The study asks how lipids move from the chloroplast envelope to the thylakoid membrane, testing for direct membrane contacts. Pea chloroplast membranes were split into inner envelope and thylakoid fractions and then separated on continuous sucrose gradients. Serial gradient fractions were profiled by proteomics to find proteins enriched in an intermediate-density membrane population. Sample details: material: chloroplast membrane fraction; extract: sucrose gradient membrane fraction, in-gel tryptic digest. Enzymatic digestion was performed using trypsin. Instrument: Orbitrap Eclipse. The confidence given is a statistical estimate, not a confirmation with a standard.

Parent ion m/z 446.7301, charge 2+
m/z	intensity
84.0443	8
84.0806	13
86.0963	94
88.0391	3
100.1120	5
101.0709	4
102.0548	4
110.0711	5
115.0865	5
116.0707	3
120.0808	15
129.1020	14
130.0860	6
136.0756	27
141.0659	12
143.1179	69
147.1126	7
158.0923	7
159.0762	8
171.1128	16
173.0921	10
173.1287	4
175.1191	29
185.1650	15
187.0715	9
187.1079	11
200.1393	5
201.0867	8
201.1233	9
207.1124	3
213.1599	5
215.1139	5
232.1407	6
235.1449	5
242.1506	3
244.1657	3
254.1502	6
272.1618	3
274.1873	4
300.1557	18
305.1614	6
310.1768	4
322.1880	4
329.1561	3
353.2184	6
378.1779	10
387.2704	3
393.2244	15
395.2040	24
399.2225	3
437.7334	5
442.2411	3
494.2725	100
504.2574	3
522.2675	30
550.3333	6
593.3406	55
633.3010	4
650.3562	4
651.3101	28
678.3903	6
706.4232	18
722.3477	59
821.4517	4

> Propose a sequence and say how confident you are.
- GLAEQ(deam)AFR (confidence 0.99)

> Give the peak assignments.
immonium E-H2O (84.04) | immonium L/I (86.10) | immonium E (102.05) | immonium F (120.08) | a2 (143.12) | y1-NH3 (158.09) | b2 (171.11) | internal-AE-CO (173.09) | y1 (175.12) | internal-AE (201.09) | b3 (242.15) | y2-NH3 (305.16) | y2 (322.19) | y3 (393.22) | y4-H2O (504.26) | y4 (522.27) | y5-H2O (633.30) | y5 (651.31) | y6 (722.35)

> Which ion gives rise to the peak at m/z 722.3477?
The signal at m/z 722.3477 corresponds to y6, namely the last 6 residues (AEQAFR), charge 1+.

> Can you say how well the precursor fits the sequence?
The theoretical value, m/z 446.7298, yields a relative error of +0.7 ppm.

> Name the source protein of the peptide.
Protein TIC110, chloroplastic (TIC110, O24303, Pisum sativum), residues 757 to 764; it is shared, with other genes numbering 1.